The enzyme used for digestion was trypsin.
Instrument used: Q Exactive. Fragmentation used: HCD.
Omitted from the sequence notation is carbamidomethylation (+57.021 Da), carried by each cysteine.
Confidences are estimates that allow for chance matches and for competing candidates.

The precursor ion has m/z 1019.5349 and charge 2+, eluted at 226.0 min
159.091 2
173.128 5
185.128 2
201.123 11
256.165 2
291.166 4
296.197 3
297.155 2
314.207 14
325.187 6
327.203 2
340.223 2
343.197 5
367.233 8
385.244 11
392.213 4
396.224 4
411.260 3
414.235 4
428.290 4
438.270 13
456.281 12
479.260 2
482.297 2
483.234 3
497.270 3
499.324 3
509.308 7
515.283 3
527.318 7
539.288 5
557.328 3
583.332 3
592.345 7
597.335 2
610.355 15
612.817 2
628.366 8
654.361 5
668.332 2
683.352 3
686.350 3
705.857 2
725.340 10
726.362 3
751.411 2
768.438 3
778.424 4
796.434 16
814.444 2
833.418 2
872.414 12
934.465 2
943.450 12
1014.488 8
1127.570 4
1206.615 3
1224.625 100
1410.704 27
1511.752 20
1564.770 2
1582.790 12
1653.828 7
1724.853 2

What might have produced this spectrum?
{"SLLAAATWPLAAFGEFTSGK": "confident, 99%"}

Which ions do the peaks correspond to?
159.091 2 imm W
173.128 5 a2
185.128 2 LA internal
201.123 11 b2
256.165 2 LAA internal
291.166 4 y3
296.197 3 b3-H2O
297.155 2 ?
314.207 14 b3
325.187 6 ?
327.203 2 LAAA internal
340.223 2 ?
343.197 5 ?
367.233 8 b4-H2O
385.244 11 b4
392.213 4 y4
396.224 4 ?
411.260 3 ?
414.235 4 ?
428.290 4 a5
438.270 13 b5-H2O
456.281 12 b5
479.260 2 ?
482.297 2 ?
483.234 3 ?
497.270 3 ?
499.324 3 a6
509.308 7 b6-H2O
515.283 3 ?
527.318 7 b6
539.288 5 ?
557.328 3 ?
583.332 3 ?
592.345 7 ?
597.335 2 ?
610.355 15 b7-H2O
612.817 2 y12(2+)
628.366 8 b7
654.361 5 ?
668.332 2 ?
683.352 3 ?
686.350 3 ?
705.857 2 y13(2+)
725.340 10 y7
726.362 3 ?
751.411 2 ?
768.438 3 ?
778.424 4 ?
796.434 16 b8-H2O
814.444 2 b8
833.418 2 ?
872.414 12 y8
934.465 2 ?
943.450 12 y9
1014.488 8 y10
1127.570 4 y11
1206.615 3 y12-H2O
1224.625 100 y12
1410.704 27 y13
1511.752 20 y14
1564.770 2 y15-H2O
1582.790 12 y15
1653.828 7 y16
1724.853 2 y17

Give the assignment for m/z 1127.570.
m/z 1127.570 is labelled y11, which refers to the last 11 residues (LAAFGEFTSGK), charge 1+.

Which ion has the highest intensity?
The signal at m/z 1224.625 corresponds to y12, namely the last 12 residues (PLAAFGEFTSGK), charge 1+.

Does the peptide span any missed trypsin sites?
Count: 0.

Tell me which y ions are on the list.
y3, y4, y7, y8, y9, y10, y11, y12, y13, y14, y15, y16 and y17.